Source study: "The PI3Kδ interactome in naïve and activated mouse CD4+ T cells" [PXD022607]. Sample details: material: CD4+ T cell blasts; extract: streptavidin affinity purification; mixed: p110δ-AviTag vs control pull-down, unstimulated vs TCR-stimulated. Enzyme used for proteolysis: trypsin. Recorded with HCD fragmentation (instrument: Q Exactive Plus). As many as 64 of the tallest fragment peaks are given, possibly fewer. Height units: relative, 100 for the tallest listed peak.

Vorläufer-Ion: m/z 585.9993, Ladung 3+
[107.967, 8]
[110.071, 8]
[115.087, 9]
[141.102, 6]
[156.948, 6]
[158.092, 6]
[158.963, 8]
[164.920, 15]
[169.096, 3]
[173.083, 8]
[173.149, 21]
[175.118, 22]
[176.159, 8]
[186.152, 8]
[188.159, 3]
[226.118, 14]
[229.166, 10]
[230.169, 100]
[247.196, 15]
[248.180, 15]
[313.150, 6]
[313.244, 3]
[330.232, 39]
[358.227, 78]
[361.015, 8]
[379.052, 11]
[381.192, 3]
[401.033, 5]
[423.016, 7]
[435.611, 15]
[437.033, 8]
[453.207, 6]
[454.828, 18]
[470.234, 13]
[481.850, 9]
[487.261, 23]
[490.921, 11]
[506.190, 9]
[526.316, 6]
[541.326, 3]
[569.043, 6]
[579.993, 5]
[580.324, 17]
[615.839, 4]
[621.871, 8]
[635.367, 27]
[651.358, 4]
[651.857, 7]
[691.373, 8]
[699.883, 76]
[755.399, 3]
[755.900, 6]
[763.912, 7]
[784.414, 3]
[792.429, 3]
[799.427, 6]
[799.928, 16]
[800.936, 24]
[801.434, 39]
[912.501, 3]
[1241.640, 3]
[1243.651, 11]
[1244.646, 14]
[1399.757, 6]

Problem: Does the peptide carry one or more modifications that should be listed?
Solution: Yes. Modification list: a TMT 6/10/11-plex tag on the N-terminus and a TMT 6/10/11-plex tag on K8.

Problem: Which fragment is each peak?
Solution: 175.118: y1+, 487.261: y4+, 615.839: y9++, 651.358: y10++, 699.883: y11++, 358.227: b1+, 526.316: b3+, 784.414: b6+, 635.367: b8++, 158.092: y1-NH3+, 470.234: y4-NH3+, 691.373: y11-NH3++, 330.232: a1+, 579.993: prec-H2O+++, 580.324: prec-NH3+++, 226.118: internal PAG, 313.150: internal PQS, 230.169: cleaved tag

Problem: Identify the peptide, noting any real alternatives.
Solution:
1. [TMT6plex]-QPAGSNQK[TMT6plex]PQSR (prob. 99%)

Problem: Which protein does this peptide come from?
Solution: Nucleolar and coiled-body phosphoprotein 1 (Nolc1, E9Q5C9), residues 414 to 425.

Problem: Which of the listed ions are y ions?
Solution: y1, y4, y9, y10 and y11.